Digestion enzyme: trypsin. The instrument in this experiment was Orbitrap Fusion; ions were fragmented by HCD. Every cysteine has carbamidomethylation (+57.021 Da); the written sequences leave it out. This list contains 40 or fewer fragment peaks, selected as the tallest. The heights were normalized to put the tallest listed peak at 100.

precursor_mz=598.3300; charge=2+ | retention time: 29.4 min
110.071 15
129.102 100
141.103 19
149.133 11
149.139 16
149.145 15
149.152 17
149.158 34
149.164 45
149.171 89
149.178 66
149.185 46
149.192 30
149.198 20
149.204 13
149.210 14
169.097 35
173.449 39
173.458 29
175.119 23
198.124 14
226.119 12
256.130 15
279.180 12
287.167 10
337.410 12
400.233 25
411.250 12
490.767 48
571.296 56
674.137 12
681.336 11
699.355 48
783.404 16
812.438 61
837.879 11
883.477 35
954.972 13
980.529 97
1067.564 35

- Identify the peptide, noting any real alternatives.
  - KSPALQGNPQR | 99%

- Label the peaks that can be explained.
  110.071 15 unknown
129.102 100 unknown
141.103 19 unknown
149.133 11 unknown
149.139 16 unknown
149.145 15 unknown
149.152 17 unknown
149.158 34 unknown
149.164 45 unknown
149.171 89 unknown
149.178 66 unknown
149.185 46 unknown
149.192 30 unknown
149.198 20 unknown
149.204 13 unknown
149.210 14 unknown
169.097 35 unknown
173.449 39 unknown
173.458 29 unknown
175.119 23 y1
198.124 14 b2-H2O
226.119 12 unknown
256.130 15 internal SPA
279.180 12 unknown
287.167 10 unknown
337.410 12 unknown
400.233 25 y3
411.250 12 unknown
490.767 48 y9²⁺
571.296 56 y5
674.137 12 unknown
681.336 11 unknown
699.355 48 y6
783.404 16 unknown
812.438 61 y7
837.879 11 unknown
883.477 35 y8
954.972 13 unknown
980.529 97 y9
1067.564 35 y10

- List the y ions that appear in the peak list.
  y1, y3, y5, y6, y7, y8, y9 and y10.